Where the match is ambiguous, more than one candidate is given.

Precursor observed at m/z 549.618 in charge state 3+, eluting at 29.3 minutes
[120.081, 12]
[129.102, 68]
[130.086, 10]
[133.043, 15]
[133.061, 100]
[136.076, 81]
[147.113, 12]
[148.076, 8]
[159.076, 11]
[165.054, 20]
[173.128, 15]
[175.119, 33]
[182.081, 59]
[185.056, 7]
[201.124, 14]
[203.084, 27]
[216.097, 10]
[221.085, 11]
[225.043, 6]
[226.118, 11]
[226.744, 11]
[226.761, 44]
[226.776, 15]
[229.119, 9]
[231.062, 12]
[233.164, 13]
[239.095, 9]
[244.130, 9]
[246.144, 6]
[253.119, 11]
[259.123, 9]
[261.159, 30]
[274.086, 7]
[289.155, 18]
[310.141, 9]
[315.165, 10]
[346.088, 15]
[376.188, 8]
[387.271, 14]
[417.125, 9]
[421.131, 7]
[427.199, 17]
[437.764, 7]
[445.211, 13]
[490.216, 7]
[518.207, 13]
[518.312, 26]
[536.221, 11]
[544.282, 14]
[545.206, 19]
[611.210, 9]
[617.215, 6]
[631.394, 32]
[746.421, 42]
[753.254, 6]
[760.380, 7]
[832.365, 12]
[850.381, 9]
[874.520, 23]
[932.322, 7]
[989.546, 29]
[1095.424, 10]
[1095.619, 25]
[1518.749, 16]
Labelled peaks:
175.119: y1
387.271: y3
518.312: y4
631.394: y5
746.421: y6
874.520: y7
437.764: y7²⁺
989.546: y8
1518.749: y13
244.130: b2
226.118: b2-H2O
346.088: internal N[Deamidated]DD
417.125: internal N[Deamidated]DDA
Assignment: KN[Deamidated]DDALDKDLMLVR, 95%
PTMs: deamidation on N2
Chemical formula: C69H119N19O25S
Theoretical neutral mass: 1645.8345 Da
Matched intensity: 23%
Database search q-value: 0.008
Precursor neutral mass: 1645.832 Da
Order taken from the database: D3-L6, L12-V13

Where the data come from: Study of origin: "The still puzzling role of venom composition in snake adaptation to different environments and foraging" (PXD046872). Pooled venom per species (30 µg) reduced, alkylated, FASP trypsin digestion, StageTip C18 desalting; 100 ng injected in triplicate on PepMap Neo C18 nanoLC, Orbitrap Exploris 480, positive DDA top-20 HCD. Conditions of this sample: material: venom (pooled per species); extract: in-solution tryptic digest (FASP); setting: wild-caught, Amazon rainforest. Proteolysis: trypsin. The instrument was Orbitrap Exploris 480.